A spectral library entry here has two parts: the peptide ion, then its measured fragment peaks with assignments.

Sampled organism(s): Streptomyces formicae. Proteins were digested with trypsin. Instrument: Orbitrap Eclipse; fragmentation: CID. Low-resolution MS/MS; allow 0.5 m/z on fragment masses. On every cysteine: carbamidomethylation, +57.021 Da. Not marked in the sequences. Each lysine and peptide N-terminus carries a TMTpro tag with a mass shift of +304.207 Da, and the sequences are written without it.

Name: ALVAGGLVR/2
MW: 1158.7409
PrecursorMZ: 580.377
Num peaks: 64
175.12 11 y1
230.08 8
238.14 8
348.19 7 a1
376.22 23 b1
381.01 9
382.12 10
387.24 12 y3
418.28 9
451.29 13
461.24 10 a2
482.26 8
489.37 18 b2
495.21 8
531.59 8
545.17 10
545.58 12
546.82 7
548.13 7
554.04 10
554.52 9
557.59 8
559.41 21
562.39 44
563.39 7
565.24 19
566.28 20
567.33 9
571.30 30 precursor-H2O++
571.81 13
572.36 15 y6
588.33 11 b3
659.40 14 b4
665.34 8
666.40 10
671.35 17 y7
773.49 30 b6
777.54 10
778.46 12
779.45 19
782.41 10
782.92 30
783.48 8
784.49 35 y8
789.34 10
789.89 18
790.31 10
790.95 10
791.41 32
791.91 24
792.48 45
793.14 24
886.53 38 b7
930.58 23
985.65 35 b8
998.62 17
999.61 97
1000.54 24
1001.59 40
1002.57 100
1003.55 72
1004.63 79
1005.55 44
1030.49 10
Reliability: 99%